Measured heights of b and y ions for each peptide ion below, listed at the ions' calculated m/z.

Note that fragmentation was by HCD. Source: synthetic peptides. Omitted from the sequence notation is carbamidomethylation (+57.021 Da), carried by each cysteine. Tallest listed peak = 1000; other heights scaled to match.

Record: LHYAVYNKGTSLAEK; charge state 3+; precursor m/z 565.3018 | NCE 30
- [251.150] 1000 [b2]
- [722.378] 670 [y13(2+)]
- [705.378] 553 [y7]
- [147.113] 419 [y1]
- [555.793] 256 [y10(2+)]
- [640.846] 238 [y12(2+)]
- [584.319] 224 [b5]
- [605.327] 176 [y11(2+)]
- [414.214] 175 [b3]
- [747.382] 121 [b6]
- [790.907] 82 [y14(2+)]
- [417.240] 80 [y8(2+)]
- [947.516] 79 [y9]
- [276.155] 74 [y2]
- [347.193] 72 [y3]
- [1110.579] 69 [y10]
- [485.251] 66 [b4]
- [861.425] 62 [b7]
- [648.356] 61 [y6]
- [474.261] 56 [y9(2+)]

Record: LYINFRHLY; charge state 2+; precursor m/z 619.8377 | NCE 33
- [962.521] 1000 [y7]
- [849.437] 862 [y6]
- [277.155] 503 [b2]
- [944.510] 284 [b7]
- [481.764] 245 [y7(2+)]
- [563.296] 232 [y8(2+)]
- [735.394] 220 [y5]
- [472.759] 216 [b7(2+)]
- [1125.584] 179 [y8]
- [807.451] 161 [b6]
- [182.081] 119 [y1]
- [588.325] 115 [y4]
- [295.165] 99 [y2]
- [432.224] 62 [y3]
- [425.222] 47 [y6(2+)]
- [529.301] 46 [b8(2+)]
- [651.350] 38 [b5]
- [390.239] 26 [b3]
- [404.229] 15 [b6(2+)]
- [504.282] 13 [b4]

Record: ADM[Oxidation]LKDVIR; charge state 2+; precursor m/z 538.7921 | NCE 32
- [630.393] 1000 [y5]
- [445.760] 938 [y7(2+)]
- [502.298] 928 [y4]
- [334.107] 614 [b3]
- [743.477] 556 [y6]
- [503.273] 497 [y8(2+)]
- [387.271] 452 [y3]
- [175.119] 415 [y1]
- [690.313] 119 [b6]
- [187.071] 118 [b2]
- [288.203] 118 [y2]
- [372.242] 80 [y6(2+)]
- [315.700] 75 [y5(2+)]
- [447.191] 70 [b4]
- [789.381] 69 [b7]
- [890.513] 66 [y7]
- [902.465] 48 [b8]
- [1005.540] 11 [y8]
- [451.736] 10 [b8(2+)]
- [575.286] 8 [b5]

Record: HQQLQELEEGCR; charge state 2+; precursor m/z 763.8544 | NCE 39
- [175.119] 1000 [y1]
- [266.125] 914 [b2]
- [1261.584] 647 [y10]
- [764.369] 624 [b6]
- [392.171] 621 [y3]
- [1133.526] 609 [y9]
- [521.214] 414 [y4]
- [1020.441] 356 [y8]
- [650.256] 279 [y5]
- [892.383] 273 [y7]
- [394.183] 268 [b3]
- [1389.643] 224 [y11]

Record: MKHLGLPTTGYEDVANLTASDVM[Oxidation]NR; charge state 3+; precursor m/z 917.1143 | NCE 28
- [909.409] 1000 [y8]
- [808.362] 579 [y7]
- [737.325] 491 [y6]
- [722.350] 448 [b13(2+)]
- [1136.536] 391 [y10]
- [864.425] 351 [b16(2+)]
- [807.403] 301 [b15(2+)]
- [680.391] 267 [b6]
- [920.967] 237 [b17(2+)]
- [771.885] 234 [b14(2+)]
- [1207.574] 218 [y11]
- [1022.494] 178 [y9]
- [175.119] 147 [y1]
- [1443.694] 144 [b13]
- [650.293] 140 [y5]
- [971.491] 133 [b18(2+)]
- [510.286] 127 [b4]